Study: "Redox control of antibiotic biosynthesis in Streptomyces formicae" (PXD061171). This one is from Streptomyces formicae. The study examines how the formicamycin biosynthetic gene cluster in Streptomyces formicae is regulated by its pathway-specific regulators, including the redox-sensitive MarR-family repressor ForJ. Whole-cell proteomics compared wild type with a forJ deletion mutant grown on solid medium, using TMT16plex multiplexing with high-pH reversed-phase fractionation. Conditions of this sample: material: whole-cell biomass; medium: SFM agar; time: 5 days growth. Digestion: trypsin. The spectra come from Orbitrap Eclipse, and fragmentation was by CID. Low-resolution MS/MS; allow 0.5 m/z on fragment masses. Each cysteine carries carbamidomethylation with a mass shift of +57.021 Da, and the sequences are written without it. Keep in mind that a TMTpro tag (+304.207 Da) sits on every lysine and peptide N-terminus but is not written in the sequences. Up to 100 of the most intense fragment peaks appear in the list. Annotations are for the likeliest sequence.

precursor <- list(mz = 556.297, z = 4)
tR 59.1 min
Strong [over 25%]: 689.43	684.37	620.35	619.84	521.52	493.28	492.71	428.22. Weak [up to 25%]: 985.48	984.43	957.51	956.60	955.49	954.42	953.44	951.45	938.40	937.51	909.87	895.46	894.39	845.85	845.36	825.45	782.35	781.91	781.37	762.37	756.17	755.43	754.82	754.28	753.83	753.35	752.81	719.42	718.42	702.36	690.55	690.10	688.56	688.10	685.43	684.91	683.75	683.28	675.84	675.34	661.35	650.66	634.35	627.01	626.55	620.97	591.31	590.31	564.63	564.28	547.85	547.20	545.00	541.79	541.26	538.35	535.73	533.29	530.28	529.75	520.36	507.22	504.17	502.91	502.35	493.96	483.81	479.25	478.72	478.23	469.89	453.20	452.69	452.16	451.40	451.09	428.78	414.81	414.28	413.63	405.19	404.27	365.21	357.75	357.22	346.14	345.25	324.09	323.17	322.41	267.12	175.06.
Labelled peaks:
mz,ion
175.06,y1
345.25,y3
404.27,b1
428.22,b6 2+
478.72,y8 2+
492.71,b7 2+
502.35,y12 3+
521.52,y13 3+
533.29,b2
541.26,b8 2+
590.31,b3
591.31,b3 isotope
619.84,y10 2+
627.01,b14 3+
661.35,b4
684.37,y11 2+
718.42,b5
719.42,b5 isotope
781.37,y13 2+
909.87,y16 2+
Sequence: VEGAGHEPWLERPDAVR
Chance of being right: 0.99
Runners-up: none
Bond coverage: 11 of 16
Order taken from the database: L10-D14, A15-V16